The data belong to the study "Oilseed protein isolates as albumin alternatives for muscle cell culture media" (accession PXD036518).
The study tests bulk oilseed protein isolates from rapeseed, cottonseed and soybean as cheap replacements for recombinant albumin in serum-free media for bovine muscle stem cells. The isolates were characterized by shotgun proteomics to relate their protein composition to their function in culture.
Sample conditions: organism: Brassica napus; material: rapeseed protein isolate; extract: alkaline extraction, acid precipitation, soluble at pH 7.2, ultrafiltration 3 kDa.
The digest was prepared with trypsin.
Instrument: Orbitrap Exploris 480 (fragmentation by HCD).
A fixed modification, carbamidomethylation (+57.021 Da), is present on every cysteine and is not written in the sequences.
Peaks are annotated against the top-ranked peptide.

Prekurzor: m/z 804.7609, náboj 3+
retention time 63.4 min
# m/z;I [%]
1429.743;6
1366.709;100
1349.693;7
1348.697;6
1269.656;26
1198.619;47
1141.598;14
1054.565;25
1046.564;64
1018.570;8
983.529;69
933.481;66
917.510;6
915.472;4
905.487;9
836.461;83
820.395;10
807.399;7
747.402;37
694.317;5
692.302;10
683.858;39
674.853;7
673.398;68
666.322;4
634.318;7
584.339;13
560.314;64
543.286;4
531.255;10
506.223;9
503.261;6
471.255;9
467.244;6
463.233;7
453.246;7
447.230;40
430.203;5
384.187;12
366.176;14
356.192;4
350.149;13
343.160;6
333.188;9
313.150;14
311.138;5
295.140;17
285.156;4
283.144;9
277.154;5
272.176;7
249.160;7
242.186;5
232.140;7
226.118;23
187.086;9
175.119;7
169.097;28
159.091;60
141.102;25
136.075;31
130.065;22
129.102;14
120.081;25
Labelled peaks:
y(1) +R	175.119
y(2) +G	232.140
y(3) +T	333.188
y(4) +N	447.230
y(5) +L	560.314
y(6) +L	673.398
y(7) +Y	836.461
y(8) +F	983.529
y(9) +A	1054.565
y(10) +S	1141.598
y(11) +G	1198.619
y(12) +A	1269.656
y(13) +P	1366.709
y(13)(2+)	683.858
b(2) +LK	242.186
b(5) +GGD	471.255
b(6) +I	584.339
b(7) +Y	747.402
b(8) +W	933.481
b(8)(2+)	467.244
b(9) +I	1046.564
b(14)	1429.743
y(4)-17	430.203
y(5)-17	543.286
y(13)-18	1348.697
y(13)-17	1349.693
y(13)-18(2+)	674.853
b(3)-18(2+)	141.102
b(5)-18	453.246
b(8)-18	915.472
a(8)	905.487
a(9)	1018.570
PA internal	169.097
PAG internal	226.118
IY-28 internal	249.160
IY internal	277.154
FY-28 internal	283.144
FY internal	311.138
PAGS internal	313.150
GGDI internal	343.160
YW internal	350.149
PAGSA internal	384.187
IYW internal	463.233
PAGSAF internal	531.255
Imm-F	120.081
Imm-Y	136.075
Imm-W	159.091
Potential peptides:
* LKGGDIYWIPAGSAFYLLNTGR, probability 99%
Modifications: none | Formula: C114H170N28O30 | Explained intensity: 88% | Observed mass: 2411.261 Da